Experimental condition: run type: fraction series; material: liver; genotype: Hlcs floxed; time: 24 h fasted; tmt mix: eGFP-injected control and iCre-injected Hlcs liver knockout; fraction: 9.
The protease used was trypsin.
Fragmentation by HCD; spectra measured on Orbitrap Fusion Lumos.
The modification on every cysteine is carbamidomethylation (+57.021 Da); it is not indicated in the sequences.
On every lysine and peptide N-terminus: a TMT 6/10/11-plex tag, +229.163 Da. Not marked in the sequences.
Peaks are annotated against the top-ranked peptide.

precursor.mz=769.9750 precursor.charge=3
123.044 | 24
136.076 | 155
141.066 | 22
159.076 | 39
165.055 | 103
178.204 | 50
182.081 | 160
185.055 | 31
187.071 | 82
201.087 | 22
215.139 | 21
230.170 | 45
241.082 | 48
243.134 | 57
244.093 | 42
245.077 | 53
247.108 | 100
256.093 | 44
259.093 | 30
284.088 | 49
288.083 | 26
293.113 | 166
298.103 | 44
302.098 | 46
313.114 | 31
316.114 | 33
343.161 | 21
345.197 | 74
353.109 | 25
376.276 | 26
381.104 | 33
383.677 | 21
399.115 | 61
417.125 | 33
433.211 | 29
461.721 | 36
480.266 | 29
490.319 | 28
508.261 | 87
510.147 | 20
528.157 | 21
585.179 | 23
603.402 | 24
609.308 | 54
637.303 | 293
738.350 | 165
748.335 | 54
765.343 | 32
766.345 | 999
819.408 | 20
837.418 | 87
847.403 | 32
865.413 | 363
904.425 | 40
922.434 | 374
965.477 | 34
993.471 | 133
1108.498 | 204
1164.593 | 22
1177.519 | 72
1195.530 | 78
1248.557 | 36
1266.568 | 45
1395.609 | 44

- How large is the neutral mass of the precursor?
  It comes to 2306.903 Da, via (m/z − 1.00728) × 3.

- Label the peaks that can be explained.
  y1 +Y 182.081
b1 +D 345.197
b2 +Y 508.261
b3 +E 637.303
b4 +E 766.345
b5 +V 865.413
b6 +G 922.434
b7 +A 993.471
b8 +D 1108.498
b9 +S 1195.530
b10 +A 1266.568
b11 +E 1395.609
y2-H2O 293.113
b4-H2O 748.335
b5-H2O 847.403
b6-H2O 904.425
b9-H2O 1177.519
b10-H2O 1248.557
a2 480.266
a3 609.308
a4 738.350
a5 837.418
a7 965.477
internal SA-H2O 141.066
internal SA 159.076
internal AD 187.071
internal AE 201.087
internal EE-H2O 241.082
internal GAD 244.093
internal DE 245.077
internal EE 259.093
internal EGD-H2O 284.088
internal GDD 288.083
internal EGE-H2O 298.103
internal EGD 302.098
internal EGE 316.114
internal VGAD 343.161
internal EGDD 417.125
Imm-Y 136.076
cleaved tag 230.170

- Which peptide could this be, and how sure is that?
  #1 DYEEVGADSAEGDDEGEEY (very high, 99%)

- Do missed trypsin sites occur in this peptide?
  Missed sites: 0.

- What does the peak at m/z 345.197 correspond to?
  The peak at m/z 345.197 is the ion b1, which here means the first residue (D), charge 1+.